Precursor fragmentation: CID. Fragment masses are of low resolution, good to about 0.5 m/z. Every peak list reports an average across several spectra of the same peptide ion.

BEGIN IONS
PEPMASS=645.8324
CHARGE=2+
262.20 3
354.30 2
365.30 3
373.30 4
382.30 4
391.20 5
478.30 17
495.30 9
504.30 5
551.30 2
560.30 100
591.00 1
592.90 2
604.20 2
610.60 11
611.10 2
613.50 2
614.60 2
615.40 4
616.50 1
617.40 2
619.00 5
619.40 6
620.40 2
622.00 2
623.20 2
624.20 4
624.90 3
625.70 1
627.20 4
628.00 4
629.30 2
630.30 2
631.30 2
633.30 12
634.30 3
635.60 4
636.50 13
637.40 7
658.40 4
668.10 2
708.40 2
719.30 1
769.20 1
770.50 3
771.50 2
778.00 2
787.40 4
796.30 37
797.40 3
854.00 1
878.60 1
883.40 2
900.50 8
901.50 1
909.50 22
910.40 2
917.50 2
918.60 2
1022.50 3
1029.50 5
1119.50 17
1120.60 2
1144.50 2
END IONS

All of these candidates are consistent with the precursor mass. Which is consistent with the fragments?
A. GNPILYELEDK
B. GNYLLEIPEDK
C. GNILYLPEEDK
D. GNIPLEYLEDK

Best fit: A

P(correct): 99%
What each peak is:
ion	m/z
y9++	560.30
y6+	796.30
y7+	909.50
b5-NH3+	478.30
y9+	1119.50
parent-H2O++	636.50
y5+	633.30
b5+	495.30
b8+	900.50
b9+	1029.50
y4+	504.30
y3+	391.20
b7+	787.40
b4+	382.30
b6+	658.40
y5-H2O+	615.40
b4-NH3+	365.30
b7-NH3+	770.50
y6+ 13C	797.40
y8+	1022.50
y2+	262.20
y5+ 13C	634.30
a4+	354.30
y9+ 13C	1120.60
y7+ 13C	910.40
b7-NH3+ 13C	771.50
y5-H2O+ 13C	616.50
b8+ 13C	901.50